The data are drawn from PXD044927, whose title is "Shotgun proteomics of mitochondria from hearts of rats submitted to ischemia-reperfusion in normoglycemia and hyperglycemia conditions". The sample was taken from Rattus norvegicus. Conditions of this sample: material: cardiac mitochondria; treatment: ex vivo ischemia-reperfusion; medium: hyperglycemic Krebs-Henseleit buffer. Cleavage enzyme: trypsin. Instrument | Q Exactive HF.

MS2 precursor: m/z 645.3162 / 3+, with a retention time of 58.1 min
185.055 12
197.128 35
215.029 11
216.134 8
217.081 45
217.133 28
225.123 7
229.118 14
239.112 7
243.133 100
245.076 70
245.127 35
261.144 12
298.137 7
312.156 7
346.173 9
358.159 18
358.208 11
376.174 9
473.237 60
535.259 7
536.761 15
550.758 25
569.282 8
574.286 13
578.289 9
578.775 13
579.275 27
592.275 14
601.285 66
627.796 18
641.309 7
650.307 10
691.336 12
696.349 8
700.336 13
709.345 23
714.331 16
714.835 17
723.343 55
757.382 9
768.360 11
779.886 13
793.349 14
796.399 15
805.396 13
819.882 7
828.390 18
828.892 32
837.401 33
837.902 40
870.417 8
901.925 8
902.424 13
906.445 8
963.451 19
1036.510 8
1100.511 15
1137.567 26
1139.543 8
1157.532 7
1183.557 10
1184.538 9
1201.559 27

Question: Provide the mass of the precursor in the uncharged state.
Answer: (m/z − 1.00728) × 3 = 1932.927 Da.

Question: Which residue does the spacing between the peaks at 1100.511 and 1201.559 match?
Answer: Gap: 101.048 | Match: threonine (T) | Residue mass: 101.048

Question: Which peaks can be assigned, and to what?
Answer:
y2+ +EL	261.14
y3+ +D	376.17
y13++	700.34
b2+ +KS	216.13
b5+ +M(ox)TA	535.26
b8+ +SGN	793.35
b10+ +LG	963.45
b11+ +H	1100.51
b11++	550.76
b12+ +T	1201.56
b12++	601.29
b14++ +PF	723.34
b15++ +L	779.89
b16++ +D	837.40
b17++ +E	901.93
y2-H2O+	243.13
y3-H2O+	358.16
y13-H2O++	691.34
b11-CH4SO+	1036.51
b12-CH4SO+	1137.57
b12-H2O+	1183.56
b12-NH3+	1184.54
b12-H2O++	592.28
b14-H2O++	714.33
b14-NH3++	714.84
b16-H2O++	828.39
b16-NH3++	828.89
internal DE-CO	217.08
internal PF-CO	217.13
internal LD	229.12
internal HT	239.11
internal DE	245.08
internal PF	245.13
internal TPF	346.17
internal PFLD	473.24
b16++ isotope	837.90
b17++ isotope	902.42

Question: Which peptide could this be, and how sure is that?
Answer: {"KSM(ox)TASGNLGHTPFLDEL": "99%"}

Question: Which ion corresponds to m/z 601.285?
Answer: That's b12++ at m/z 601.285, in other words the first 12 residues (KSMTASGNLGHT), charge 2+.